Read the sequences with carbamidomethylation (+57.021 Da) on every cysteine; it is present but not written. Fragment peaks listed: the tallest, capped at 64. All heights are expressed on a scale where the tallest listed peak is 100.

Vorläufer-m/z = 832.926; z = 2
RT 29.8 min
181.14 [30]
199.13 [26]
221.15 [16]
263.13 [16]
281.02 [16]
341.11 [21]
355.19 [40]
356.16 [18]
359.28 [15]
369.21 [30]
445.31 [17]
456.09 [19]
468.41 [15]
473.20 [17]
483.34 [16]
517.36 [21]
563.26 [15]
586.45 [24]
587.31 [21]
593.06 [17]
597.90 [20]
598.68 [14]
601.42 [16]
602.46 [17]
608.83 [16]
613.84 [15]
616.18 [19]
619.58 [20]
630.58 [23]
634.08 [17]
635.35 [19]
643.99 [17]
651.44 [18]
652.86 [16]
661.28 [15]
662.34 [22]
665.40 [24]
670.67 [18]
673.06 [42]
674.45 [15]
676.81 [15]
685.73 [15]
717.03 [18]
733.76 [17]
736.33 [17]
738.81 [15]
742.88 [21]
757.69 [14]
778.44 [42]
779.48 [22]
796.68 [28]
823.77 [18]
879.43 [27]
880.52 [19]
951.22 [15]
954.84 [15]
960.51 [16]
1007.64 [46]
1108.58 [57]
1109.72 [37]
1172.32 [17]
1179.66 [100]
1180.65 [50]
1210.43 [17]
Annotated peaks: 563.26 = y(5) | 778.44 = y(8) | 879.43 = y(9) | 1007.64 = y(10) | 1108.58 = y(11) | 1179.66 = y(12) | 369.21 = b(4)-H2O | 359.28 = a(4) | 779.48 = y(8) M+1 | 880.52 = y(9) M+1 | 1109.72 = y(11) M+1 | 1180.65 = y(12) M+1
Potential peptides:
1. TSPTVATQTGASVTSTR | 90%
Modifications: none; Monoisotopic mass: 1663.8377 Da; Bonds covered: 6 of 16; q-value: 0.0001; Species: Mus musculus; Neutral mass: 1663.837 Da

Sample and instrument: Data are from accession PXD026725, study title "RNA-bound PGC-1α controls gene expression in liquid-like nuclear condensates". The sample material stems from Mus musculus. The peptides result from digestion with trypsin. The fragment scans are low resolution (about ±0.5 m/z).